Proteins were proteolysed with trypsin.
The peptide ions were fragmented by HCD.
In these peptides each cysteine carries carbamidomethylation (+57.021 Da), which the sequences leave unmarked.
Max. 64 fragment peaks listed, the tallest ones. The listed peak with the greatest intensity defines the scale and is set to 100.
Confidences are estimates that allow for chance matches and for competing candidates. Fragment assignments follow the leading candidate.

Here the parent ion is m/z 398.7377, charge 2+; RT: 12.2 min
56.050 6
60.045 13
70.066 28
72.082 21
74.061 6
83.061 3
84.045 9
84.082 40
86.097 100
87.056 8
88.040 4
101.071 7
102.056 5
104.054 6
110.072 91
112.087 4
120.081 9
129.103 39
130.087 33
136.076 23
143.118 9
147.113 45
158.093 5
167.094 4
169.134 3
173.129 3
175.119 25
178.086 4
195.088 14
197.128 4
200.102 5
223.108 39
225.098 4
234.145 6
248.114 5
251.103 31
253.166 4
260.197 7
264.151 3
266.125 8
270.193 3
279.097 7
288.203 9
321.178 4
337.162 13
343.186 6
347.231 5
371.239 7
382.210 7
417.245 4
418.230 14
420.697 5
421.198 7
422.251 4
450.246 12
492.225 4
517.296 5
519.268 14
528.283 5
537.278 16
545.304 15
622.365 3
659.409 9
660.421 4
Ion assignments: 86.097 Imm-L/I; 110.072 Imm-H; 147.113 y1; 84.082 Imm-K-NH3; 129.103 y1-H2O; 130.087 y1-NH3; 537.278 b6; 195.088 b2; 519.268 b6-H2O; 60.045 Imm-S; 337.162 b4; 450.246 b5; 659.409 y7; 266.125 b3; 260.197 y2; 200.102 int. GAA; 347.231 y3; 248.114 b3-H2O; 167.094 a2; 422.251 a5
Matches:
1. HGAALSLK: confident, 99%
Precursor mass error: +0.7 ppm
Cleavages seen: 7 of 7
Precursor neutral mass: 795.461 Da